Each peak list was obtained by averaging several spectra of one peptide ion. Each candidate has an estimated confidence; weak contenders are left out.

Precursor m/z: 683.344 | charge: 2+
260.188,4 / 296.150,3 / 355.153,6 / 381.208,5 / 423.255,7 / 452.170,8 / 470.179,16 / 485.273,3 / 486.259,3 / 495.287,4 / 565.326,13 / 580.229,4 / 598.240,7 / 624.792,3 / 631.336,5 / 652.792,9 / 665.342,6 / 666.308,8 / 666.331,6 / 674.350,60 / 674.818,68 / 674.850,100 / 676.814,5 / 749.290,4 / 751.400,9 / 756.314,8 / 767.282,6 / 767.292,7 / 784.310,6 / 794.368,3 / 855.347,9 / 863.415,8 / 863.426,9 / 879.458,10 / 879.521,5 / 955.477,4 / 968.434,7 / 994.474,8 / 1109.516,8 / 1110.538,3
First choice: QKDDQWALYAK, near certain
Mods: none; Molecular formula: C62H92N16O19; Matched intensity: 37%; Bonds covered: 6 of 10; Order not fixed by the main ion series: Q1-K2, A7-L8, Y9-K11
Assigned peaks: {"355.153": "b3-NH3", "381.208": "y3", "470.179": "b4-NH3", "565.326": "y5", "598.240": "b5-NH3", "674.818": "precursor-NH3++", "751.400": "y6", "784.310": "b6-NH3", "855.347": "b7-NH3", "879.458": "y7", "968.434": "b8-NH3", "994.474": "y8", "1109.516": "y9"}

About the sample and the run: Species sampled: Zea mays. Spectra were acquired by CID fragmentation.